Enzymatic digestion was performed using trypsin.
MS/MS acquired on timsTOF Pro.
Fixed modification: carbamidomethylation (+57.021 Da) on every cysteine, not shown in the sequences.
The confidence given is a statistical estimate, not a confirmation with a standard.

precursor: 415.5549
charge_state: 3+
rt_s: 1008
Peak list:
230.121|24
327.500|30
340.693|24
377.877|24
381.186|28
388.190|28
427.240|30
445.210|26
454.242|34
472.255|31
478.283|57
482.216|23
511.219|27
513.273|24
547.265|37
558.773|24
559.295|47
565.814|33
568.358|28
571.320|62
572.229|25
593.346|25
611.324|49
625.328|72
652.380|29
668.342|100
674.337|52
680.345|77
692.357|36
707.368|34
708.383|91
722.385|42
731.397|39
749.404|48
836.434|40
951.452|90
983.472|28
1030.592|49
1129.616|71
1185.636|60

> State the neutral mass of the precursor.
1243.643 Da [(m/z − 1.00728) × 3].

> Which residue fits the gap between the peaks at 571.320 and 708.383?
The difference is 137.063, which corresponds to histidine (H), residue mass 137.059.

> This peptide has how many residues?
10 residues.

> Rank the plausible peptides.
DSLRVHENFK
Match confidence: high

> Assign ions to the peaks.
454.242 [b4-H2O]; 472.255 [b4]; 513.273 [y8-NH3 2+]; 571.320 [b5]; 674.337 [y5]; 708.383 [b6]; 951.452 [b8]; 1129.616 [y9]

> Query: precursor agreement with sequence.
Theory gives m/z 415.5509; the error is then +9.6 ppm.

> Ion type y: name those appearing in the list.
y5 and y9.